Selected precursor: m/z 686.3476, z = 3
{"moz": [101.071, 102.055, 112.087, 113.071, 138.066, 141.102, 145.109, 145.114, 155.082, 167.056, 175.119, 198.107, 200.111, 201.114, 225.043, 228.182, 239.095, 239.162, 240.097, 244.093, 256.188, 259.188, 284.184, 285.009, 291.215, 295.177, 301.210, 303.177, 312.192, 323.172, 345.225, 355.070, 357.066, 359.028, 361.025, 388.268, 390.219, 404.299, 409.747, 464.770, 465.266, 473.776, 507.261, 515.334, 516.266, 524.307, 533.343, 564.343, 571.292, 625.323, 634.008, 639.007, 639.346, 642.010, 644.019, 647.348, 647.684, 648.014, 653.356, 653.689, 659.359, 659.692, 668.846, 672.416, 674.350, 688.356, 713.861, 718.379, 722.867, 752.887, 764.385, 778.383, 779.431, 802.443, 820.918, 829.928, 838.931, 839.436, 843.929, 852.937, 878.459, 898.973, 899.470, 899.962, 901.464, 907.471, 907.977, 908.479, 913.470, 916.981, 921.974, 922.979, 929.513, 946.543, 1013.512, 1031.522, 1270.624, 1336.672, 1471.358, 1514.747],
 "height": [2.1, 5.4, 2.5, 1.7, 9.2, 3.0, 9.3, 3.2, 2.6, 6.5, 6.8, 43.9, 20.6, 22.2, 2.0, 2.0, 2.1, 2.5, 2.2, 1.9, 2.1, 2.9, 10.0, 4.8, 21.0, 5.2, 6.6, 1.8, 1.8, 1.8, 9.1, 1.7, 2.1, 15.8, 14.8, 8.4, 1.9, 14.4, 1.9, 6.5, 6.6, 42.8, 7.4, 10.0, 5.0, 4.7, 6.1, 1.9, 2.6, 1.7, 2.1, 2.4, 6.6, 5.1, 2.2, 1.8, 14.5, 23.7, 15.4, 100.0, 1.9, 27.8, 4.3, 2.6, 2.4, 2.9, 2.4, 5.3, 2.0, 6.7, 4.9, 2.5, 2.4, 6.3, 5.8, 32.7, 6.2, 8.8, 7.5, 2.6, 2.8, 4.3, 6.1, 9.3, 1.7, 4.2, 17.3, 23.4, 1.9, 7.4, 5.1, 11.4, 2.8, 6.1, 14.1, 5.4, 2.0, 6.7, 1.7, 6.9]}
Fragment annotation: [(291.215, "y1"), (404.299, "y2"), (533.343, "y3"), (345.225, "y4++"), (409.747, "y5++"), (946.543, "y6"), (473.776, "y6++"), (625.323, "y9++"), (1336.672, "y10"), (668.846, "y10++"), (718.379, "y11++"), (301.210, "b1"), (515.334, "y3-H2O"), (672.416, "y4-NH3"), (929.513, "y6-NH3"), (464.770, "y6-H2O++"), (465.266, "y6-NH3++"), (752.887, "y12-H3PO4++"), (829.928, "y14-H3PO4++"), (524.307, "b4-H3PO4"), (312.192, "b5-H3PO4++"), (1013.512, "b9-H3PO4"), (507.261, "b9-H3PO4++"), (571.292, "b10-H3PO4++"), (1270.624, "b11-H3PO4"), (713.861, "b12-H3PO4++"), (778.383, "b13-H3PO4++"), (653.689, "prec-H3PO4+++"), (155.082, "internal PG"), (244.093, "internal DQ"), (101.071, "imm Q"), (102.055, "imm E"), (112.087, "imm R-NH3"), (145.109, "tag ion")]
Candidates:
* (+144.10)-RPGS(+79.97)VSSTDQERELK(+144.10) (prob. 0.99)
Mods: an iTRAQ 4-plex tag on the N-terminus, phosphorylation on S4 and an iTRAQ 4-plex tag on K15
Calculated mass: 2056.0194 Da
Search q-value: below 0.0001
Observed mass: 2056.021 Da
Residues the ladder does not order: P2-S4, S7-D9

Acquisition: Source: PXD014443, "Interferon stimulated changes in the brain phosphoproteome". The specimen is from Mus musculus. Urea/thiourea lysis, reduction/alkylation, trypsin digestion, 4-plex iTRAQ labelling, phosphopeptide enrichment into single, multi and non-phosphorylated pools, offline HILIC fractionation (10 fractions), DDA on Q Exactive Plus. Sample details: material: primary astrocytes; extract: singly phosphorylated peptides; fraction: 2. Protease: trypsin.